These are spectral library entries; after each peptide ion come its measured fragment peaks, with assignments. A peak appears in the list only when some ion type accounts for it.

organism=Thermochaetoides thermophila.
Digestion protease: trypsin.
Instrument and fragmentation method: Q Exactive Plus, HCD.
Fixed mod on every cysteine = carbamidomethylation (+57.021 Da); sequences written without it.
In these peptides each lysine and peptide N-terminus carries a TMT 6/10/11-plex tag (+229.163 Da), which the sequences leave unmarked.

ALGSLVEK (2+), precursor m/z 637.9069
230.170 999 cleaved tag
273.212 203 a(1)
301.207 583 b(1)
376.275 549 y(1)
386.295 112 a(2)
414.290 359 b(2)
471.311 159 b(3)
487.305 62 y(2)-H2O
505.317 396 y(2)
530.349 72 a(4)
540.335 25 b(4)-H2O
558.344 305 b(4)
604.386 284 y(3)
628.902 198 precursor-H2O++
643.435 94 a(5)
653.414 49 b(5)-H2O
671.429 333 b(5)
717.471 179 y(4)
742.501 32 a(6)
770.496 388 b(6)
804.503 173 y(5)
861.524 616 y(6)
871.544 30 a(7)
899.540 266 b(7)
956.596 22 y(7)-H2O
974.607 465 y(7)
Estimated confidence: almost certain, 99%

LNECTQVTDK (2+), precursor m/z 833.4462
230.169 997 cleaved tag
315.258 213 a(1)
343.253 316 b(1)
376.274 999 y(1)
429.302 41 a(2)
457.294 206 b(2)
491.301 151 y(2)
558.343 130 a(3)
586.339 326 b(3)
592.349 304 y(3)
691.418 198 y(4)
718.371 77 a(4)
746.368 196 b(4)
802.443 50 y(5)-NH3
819.477 73 y(5)
824.442 303 precursor-H2O++
824.936 591 precursor-NH3++
847.409 163 b(5)
920.525 154 y(6)
947.482 89 a(6)
975.475 362 b(6)
1074.544 326 b(7)
1080.552 267 y(7)
1175.586 46 b(8)
1191.581 38 y(8)-H2O
1209.586 86 y(8)
1273.602 44 b(9)-NH3
1290.616 655 b(9)
1306.613 64 y(9)-NH3
1323.635 368 y(9)
Estimated confidence: almost certain, 99%

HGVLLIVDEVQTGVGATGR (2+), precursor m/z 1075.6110
110.071 44 immonium H
158.092 63 y(1)-NH3
173.092 39 internal AT
175.118 98 y(1)
230.169 999 cleaved tag
232.140 60 y(2)
316.160 52 y(3)-NH3
339.233 242 a(1)
367.228 654 b(1)
424.250 463 b(2)
461.247 116 y(5)
495.323 316 a(3)
523.317 837 b(3)
603.359 43 b(9)++
608.408 108 a(4)
617.336 125 y(7)
636.402 750 b(4)
701.354 43 y(8)-NH3
718.382 91 y(8)
721.495 65 a(5)
749.487 722 b(5)
834.576 113 a(6)
846.441 141 y(9)
862.570 510 b(6)
945.509 253 y(10)
961.638 230 b(7)
1066.601 166 precursor-H2O++
1067.103 355 precursor-NH3++
1189.578 446 y(12)
1205.709 200 b(9)
1288.646 593 y(13)
1401.729 459 y(14)
1432.824 54 b(11)
1514.815 322 y(15)
1515.815 347 y(15) 13C
1627.900 390 y(16)
1726.964 85 y(17)
1783.989 210 y(18)
Estimated confidence: almost certain, 99%

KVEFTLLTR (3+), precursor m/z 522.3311
120.080 395 immonium F
158.092 139 y(1)-NH3
175.118 837 y(1)
230.169 567 cleaved tag
259.140 199 y(2)-NH3
294.216 224 b(1)++
343.751 109 b(2)++
408.272 456 b(3)++
481.807 190 b(4)++
516.328 248 precursor-H2O+++
532.330 884 b(5)++
579.867 125 b(6)-H2O++
588.871 999 b(6)++
603.380 126 y(5)
645.413 553 b(7)++
686.936 137 b(8)-H2O++
695.931 224 b(8)++
750.450 339 y(6)
879.491 246 y(7)
978.557 270 y(8)
1063.653 76 b(5)
Estimated confidence: almost certain, 99%